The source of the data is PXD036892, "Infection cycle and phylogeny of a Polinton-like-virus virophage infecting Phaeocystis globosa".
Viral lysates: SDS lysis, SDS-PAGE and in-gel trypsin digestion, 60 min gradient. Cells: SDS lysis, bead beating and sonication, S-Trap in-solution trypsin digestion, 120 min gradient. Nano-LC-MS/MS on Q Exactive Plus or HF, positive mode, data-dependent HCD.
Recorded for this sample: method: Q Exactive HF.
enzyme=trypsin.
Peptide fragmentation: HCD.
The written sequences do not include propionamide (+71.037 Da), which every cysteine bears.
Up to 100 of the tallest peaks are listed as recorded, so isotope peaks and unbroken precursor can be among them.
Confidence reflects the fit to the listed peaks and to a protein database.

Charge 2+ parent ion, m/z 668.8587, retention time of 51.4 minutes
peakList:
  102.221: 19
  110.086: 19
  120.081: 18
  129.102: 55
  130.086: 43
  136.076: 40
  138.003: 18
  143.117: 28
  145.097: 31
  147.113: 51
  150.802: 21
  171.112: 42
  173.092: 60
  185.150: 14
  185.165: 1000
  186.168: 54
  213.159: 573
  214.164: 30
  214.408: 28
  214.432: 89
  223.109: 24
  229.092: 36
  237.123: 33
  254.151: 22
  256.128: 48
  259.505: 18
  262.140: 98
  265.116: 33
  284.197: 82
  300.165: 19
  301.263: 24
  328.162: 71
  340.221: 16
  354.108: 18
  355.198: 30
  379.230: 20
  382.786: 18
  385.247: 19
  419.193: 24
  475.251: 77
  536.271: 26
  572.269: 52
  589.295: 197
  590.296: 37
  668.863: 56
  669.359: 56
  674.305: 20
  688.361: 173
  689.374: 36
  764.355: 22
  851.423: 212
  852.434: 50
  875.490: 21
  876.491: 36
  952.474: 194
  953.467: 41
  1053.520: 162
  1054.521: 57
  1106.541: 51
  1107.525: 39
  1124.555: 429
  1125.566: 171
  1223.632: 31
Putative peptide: LVATTYVNNVDK
Conf.: 0.99
Could also be: nothing close
Cleavages seen: 10 of 11
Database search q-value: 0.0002
Precursor neutral mass: 1335.703 Da
Order taken from the database: N9-V10
Assignments: {"147.113": "y1+", "262.140": "y2+", "475.251": "y4+", "589.295": "y5+", "688.361": "y6+", "851.423": "y7+", "952.474": "y8+", "1053.520": "y9+", "1124.555": "y10+", "1223.632": "y11+", "213.159": "b2+", "284.197": "b3+", "385.247": "b4+", "129.102": "y1-H2O+", "130.086": "y1-NH3+", "572.269": "y5-NH3+", "1106.541": "y10-H2O+", "1107.525": "y10-NH3+", "185.165": "a2+", "668.863": "prec++", "143.117": "int. VA-CO", "145.097": "int. AT-CO", "171.112": "int. VA", "173.092": "int. AT", "229.092": "int. NN", "237.123": "int. TY-CO", "265.116": "int. TY", "328.162": "int. VNN", "136.076": "imm(Y)", "186.168": "a2+ M+1", "214.164": "b2+ M+1", "590.296": "y5+ M+1", "669.359": "prec++ M+1", "852.434": "y7+ M+1", "1054.521": "y9+ M+1", "1125.566": "y10+ M+1"}